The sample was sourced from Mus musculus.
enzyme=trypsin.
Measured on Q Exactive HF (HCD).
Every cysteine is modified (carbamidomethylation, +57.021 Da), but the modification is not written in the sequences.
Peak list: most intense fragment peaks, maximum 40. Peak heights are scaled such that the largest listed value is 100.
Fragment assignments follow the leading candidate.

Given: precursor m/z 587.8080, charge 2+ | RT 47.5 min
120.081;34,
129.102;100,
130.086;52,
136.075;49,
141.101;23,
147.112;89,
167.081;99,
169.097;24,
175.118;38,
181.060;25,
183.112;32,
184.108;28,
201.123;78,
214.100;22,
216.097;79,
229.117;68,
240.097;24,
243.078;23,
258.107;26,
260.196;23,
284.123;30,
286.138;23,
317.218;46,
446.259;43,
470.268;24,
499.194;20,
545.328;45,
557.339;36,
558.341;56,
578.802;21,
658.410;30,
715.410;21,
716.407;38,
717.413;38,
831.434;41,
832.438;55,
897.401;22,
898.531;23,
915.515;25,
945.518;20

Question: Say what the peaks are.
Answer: 147.11 -> y1 +K | 260.20 -> y2 +I | 317.22 -> y3 +G | 446.26 -> y4 +E | 545.33 -> y5 +V | 658.41 -> y6 +I | 915.52 -> y8 +EQ | 129.10 -> y1-H2O | 130.09 -> y1-NH3 | 243.08 -> b2-NH3 | 499.19 -> b4-H2O | 578.80 -> prec-H2O++ | 286.14 -> int. VEG

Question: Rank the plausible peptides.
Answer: QMEQIVEGIK
Confidence: very high

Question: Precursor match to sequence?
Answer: The expected m/z is 587.8105, making the error -4.2 ppm.